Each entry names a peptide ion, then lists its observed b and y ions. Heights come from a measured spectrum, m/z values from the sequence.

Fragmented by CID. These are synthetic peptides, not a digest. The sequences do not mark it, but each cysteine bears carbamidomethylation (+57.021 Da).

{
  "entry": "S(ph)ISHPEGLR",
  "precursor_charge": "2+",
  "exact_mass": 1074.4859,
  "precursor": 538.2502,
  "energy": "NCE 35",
  "mz": [175.12, 253.09, 281.09, 288.20, 345.22, 354.69, 368.12, 398.21, 451.19, 454.75, 474.27, 505.18, 571.32, 708.38, 731.28, 788.30, 795.41, 901.38],
  "intensity": [0.04, 0.02, 0.02, 0.01, 0.12, 0.40, 0.02, 0.44, 0.03, 0.30, 0.03, 0.25, 1.00, 0.15, 0.04, 0.02, 0.07, 0.03],
  "ann": ["y1", "b4++", "b2", "y2", "y3", "y6++", "b3", "y7++", "b8++", "y8++", "y4", "b4", "y5", "y6", "b6", "b7", "y7", "b8"]
}

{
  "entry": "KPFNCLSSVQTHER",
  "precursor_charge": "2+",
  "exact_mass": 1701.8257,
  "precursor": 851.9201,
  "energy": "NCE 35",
  "mz": [304.16, 373.22, 428.72, 441.22, 487.27, 542.27, 608.79, 647.30, 665.81, 670.33, 739.35, 760.38, 764.86, 769.40, 787.87, 856.43, 934.45, 943.46, 1033.51, 1056.54, 1161.57, 1216.57, 1262.62, 1330.62, 1477.69, 1528.72, 1574.74],
  "intensity": [0.05, 0.05, 0.02, 0.09, 0.02, 0.19, 0.02, 0.05, 0.09, 0.26, 0.33, 0.16, 0.05, 0.16, 1.00, 0.07, 0.02, 0.53, 0.12, 0.23, 0.07, 0.19, 0.05, 0.49, 0.16, 0.07, 0.07],
  "ann": ["y2", "b3", "y7++", "y3", "b4", "y4", "y10++", "b5", "y11++", "y5", "y12++", "b6", "b13++", "y6", "y13++", "y7", "b8", "y8", "b9", "y9", "b10", "y10", "b11", "y11", "y12", "b13", "y13"]
}

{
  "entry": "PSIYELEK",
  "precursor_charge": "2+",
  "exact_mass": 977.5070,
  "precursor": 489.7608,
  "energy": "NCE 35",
  "mz": [147.11, 185.09, 276.16, 298.18, 341.18, 389.24, 397.72, 441.23, 461.24, 518.28, 590.28, 681.35, 703.37, 794.43, 832.41],
  "intensity": [0.03, 0.15, 0.04, 0.17, 0.03, 0.10, 0.52, 0.07, 0.60, 0.25, 0.05, 1.00, 0.04, 0.69, 0.08],
  "ann": ["y1", "b2", "y2", "b3", "y5++", "y3", "y6++", "y7++", "b4", "y4", "b5", "y5", "b6", "y6", "b7"]
}

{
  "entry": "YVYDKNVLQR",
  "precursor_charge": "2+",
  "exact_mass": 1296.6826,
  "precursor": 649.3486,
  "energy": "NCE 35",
  "mz": [263.14, 303.18, 379.24, 416.26, 426.20, 436.75, 515.33, 518.28, 541.23, 567.82, 629.37, 669.32, 757.47, 783.37, 872.49, 882.44, 995.52, 1035.56, 1123.58],
  "intensity": [0.13, 0.05, 0.11, 0.13, 0.03, 0.04, 0.11, 1.00, 0.09, 0.18, 0.43, 0.03, 0.33, 0.03, 0.24, 0.04, 0.03, 0.40, 0.03],
  "ann": ["b2", "y2", "y6++", "y3", "b3", "y7++", "y4", "y8++", "b4", "y9++", "y5", "b5", "y6", "b6", "y7", "b7", "b8", "y8", "b9"]
}

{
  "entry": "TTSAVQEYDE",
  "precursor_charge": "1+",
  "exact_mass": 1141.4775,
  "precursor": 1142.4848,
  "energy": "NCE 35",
  "mz": [361.17, 555.19, 588.30, 683.25, 717.34, 782.32, 853.36, 880.40, 940.39, 995.43, 1041.44],
  "intensity": [0.02, 0.04, 0.14, 0.44, 0.38, 0.21, 0.08, 0.56, 0.29, 1.00, 0.05],
  "ann": ["b4", "y4", "b6", "y5", "b7", "y6", "y7", "b8", "y8", "b9", "y9"]
}

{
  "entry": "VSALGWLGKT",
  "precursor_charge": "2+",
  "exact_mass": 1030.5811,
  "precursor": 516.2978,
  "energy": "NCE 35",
  "mz": [187.11, 248.16, 258.14, 302.68, 305.18, 371.23, 387.73, 418.27, 423.25, 428.25, 456.77, 466.76, 604.35, 614.33, 661.37, 727.41, 774.45, 784.44, 845.49, 912.53, 932.52],
  "intensity": [0.12, 0.10, 0.21, 0.02, 0.36, 0.39, 0.02, 0.28, 0.08, 0.17, 1.00, 0.11, 0.21, 0.81, 0.81, 0.42, 0.29, 0.29, 0.46, 0.75, 0.15],
  "ann": ["b2", "y2", "b3", "y5++", "y3", "b4", "y7++", "y4", "y8++", "b5", "b9++", "y9++", "y5", "b6", "y6", "b7", "y7", "b8", "y8", "b9", "y9"]
}